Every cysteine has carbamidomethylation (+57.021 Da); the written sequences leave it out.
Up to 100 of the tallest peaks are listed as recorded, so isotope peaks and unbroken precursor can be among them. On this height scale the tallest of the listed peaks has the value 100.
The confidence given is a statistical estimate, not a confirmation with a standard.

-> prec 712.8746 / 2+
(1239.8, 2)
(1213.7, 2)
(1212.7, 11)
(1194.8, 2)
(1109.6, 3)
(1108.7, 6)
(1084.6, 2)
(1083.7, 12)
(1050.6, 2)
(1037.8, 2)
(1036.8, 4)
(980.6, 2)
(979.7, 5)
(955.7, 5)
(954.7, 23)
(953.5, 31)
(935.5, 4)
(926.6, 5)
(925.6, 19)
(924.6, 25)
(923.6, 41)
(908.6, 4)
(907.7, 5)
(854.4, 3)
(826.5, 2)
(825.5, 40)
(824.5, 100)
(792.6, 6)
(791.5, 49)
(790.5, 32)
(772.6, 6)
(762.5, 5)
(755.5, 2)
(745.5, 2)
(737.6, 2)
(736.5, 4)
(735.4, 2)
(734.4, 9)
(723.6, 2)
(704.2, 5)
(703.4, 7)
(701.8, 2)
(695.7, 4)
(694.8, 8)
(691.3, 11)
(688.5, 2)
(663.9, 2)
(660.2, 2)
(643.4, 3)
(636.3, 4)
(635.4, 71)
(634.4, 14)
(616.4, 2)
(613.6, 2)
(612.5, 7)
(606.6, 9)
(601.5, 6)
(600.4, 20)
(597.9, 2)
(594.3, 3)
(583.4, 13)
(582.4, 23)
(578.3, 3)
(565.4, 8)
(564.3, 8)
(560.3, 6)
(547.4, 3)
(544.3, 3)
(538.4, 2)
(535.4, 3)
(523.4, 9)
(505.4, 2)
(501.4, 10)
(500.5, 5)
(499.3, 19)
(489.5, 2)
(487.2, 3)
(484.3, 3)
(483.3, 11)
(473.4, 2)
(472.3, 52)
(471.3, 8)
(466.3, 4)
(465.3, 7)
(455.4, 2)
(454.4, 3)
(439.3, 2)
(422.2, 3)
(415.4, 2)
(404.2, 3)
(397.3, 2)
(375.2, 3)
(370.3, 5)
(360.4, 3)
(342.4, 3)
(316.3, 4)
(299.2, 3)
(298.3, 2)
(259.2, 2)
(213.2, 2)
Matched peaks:
mz,ion
213.2,b2
342.4,b3
375.2,y3
471.3,b4
472.3,y4
473.4,y4 isotope
616.4,b5-H2O
634.4,b5
635.4,y5
636.3,y5 isotope
691.3,b6
734.4,y6
735.4,y6 isotope
762.5,a7
790.5,b7
791.5,y7
792.6,y7 isotope
935.5,b8-H2O
953.5,b8
1050.6,b9
1083.7,y9
1084.6,y9 isotope
1212.7,y10
1213.7,y10 isotope
Best candidate: LVEEYGVYPSLR
How sure: almost certain, 99%
Also possible: none
Chemical formula: C66H101N15O20; Theoretical neutral mass: 1423.7347 Da; Error: -0.1 ppm; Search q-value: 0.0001; Protein match: Uncharacterized protein (Tb07.28B13.550, Q57WG6)

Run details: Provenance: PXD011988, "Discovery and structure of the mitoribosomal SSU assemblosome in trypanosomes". The sample under study is from Trypanosoma brucei brucei TREU927. Sample details: strain: TREU927; material: affinity-purified mitoribosomal small subunit assembly intermediate. Peptides were produced with trypsin as the protease. Tandem mass spectra were obtained on LTQ Orbitrap Elite. Fragment masses are of low resolution, good to about 0.5 m/z.